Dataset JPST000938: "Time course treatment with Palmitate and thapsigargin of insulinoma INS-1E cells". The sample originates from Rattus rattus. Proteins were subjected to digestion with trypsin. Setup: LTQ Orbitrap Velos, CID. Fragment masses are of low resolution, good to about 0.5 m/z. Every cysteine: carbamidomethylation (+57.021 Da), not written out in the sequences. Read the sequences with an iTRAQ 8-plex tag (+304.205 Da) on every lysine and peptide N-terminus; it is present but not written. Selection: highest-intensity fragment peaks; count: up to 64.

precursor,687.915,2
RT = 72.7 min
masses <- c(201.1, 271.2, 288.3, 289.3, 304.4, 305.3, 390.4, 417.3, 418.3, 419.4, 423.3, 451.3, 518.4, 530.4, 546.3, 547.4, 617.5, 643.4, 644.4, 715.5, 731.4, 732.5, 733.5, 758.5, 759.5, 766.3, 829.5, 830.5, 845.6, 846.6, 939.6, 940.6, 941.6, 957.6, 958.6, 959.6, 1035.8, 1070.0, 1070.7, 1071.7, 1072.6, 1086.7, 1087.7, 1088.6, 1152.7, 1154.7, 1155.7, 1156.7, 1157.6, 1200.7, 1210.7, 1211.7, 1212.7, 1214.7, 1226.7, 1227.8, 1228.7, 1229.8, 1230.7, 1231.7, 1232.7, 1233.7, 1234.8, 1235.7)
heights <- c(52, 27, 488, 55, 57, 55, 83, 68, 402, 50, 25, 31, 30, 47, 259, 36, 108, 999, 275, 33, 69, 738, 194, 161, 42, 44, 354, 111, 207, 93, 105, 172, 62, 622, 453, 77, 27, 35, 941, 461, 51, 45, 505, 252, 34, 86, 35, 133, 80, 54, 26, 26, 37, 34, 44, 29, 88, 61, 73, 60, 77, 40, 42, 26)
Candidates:
#1 LQADLLELR, high, 99%
Modifications: only the fixed ones
Backbone bonds with an ion: 8 of 8
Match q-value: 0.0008
Source protein: peptidylprolyl isomerase (Fkbp15, A0A8I6A7U0)
Observed mass: 1373.815 Da
Ions assigned: 271.2 [y2-NH3]; 288.3 [y2]; 390.4 [a1]; 417.3 [y3]; 418.3 [b1]; 419.4 [b1 13C]; 518.4 [a2]; 530.4 [y4]; 546.3 [b2]; 547.4 [b2 13C]; 617.5 [b3]; 643.4 [y5]; 644.4 [y5 13C]; 715.5 [b4-NH3]; 732.5 [b4]; 733.5 [b4 13C]; 758.5 [y6]; 759.5 [y6 13C]; 829.5 [y7]; 830.5 [y7 13C]; 845.6 [b5]; 846.6 [b5 13C]; 939.6 [y8-H2O]; 940.6 [y8-NH3 or b6-H2O]; 957.6 [y8]; 1070.7 [b7-NH3]; 1071.7 [b7-NH3 13C]; 1087.7 [b7]; 1088.6 [b7 13C]; 1200.7 [b8]